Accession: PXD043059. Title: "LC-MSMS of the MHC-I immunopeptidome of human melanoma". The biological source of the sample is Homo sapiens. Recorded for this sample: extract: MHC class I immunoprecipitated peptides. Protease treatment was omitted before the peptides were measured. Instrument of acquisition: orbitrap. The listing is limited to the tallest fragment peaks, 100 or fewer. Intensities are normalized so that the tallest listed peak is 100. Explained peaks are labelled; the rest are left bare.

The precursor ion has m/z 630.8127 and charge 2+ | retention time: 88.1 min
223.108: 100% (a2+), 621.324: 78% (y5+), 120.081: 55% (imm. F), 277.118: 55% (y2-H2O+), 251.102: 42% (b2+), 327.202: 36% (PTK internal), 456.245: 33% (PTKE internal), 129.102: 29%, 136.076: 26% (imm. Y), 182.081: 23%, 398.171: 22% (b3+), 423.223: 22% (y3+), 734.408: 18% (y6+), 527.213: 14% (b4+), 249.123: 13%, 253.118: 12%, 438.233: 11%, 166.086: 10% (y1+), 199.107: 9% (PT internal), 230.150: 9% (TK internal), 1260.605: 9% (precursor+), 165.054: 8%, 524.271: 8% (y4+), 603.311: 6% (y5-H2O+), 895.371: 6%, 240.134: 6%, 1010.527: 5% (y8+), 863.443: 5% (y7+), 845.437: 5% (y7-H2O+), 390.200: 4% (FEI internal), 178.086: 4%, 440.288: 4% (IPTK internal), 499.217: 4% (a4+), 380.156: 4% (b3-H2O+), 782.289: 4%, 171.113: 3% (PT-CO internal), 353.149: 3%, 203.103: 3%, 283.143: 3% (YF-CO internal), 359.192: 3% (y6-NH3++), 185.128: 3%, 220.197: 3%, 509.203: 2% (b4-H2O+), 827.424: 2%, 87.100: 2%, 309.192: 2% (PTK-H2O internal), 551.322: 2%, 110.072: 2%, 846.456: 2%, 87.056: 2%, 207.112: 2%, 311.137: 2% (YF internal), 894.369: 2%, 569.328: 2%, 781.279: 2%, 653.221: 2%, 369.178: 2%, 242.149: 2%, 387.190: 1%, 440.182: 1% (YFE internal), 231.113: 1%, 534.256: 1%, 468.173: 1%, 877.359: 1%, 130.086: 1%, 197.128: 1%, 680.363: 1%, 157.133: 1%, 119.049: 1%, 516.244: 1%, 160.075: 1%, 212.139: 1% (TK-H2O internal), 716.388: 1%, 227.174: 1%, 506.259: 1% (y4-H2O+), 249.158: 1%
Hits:
1. SYFEIPTKEF (0.99)
Formula: C61H85N11O18; Theoretical neutral mass: 1259.6074 Da; Bond coverage: 7 of 9; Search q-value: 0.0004; Source protein: Centrosomal protein of 170 kDa (CEP170, Q5SW79); Position in protein: 239-248; Organism: Homo sapiens; Precursor neutral mass: 1259.611 Da; Order not shown by the fragments: S1-Y2, K8-E9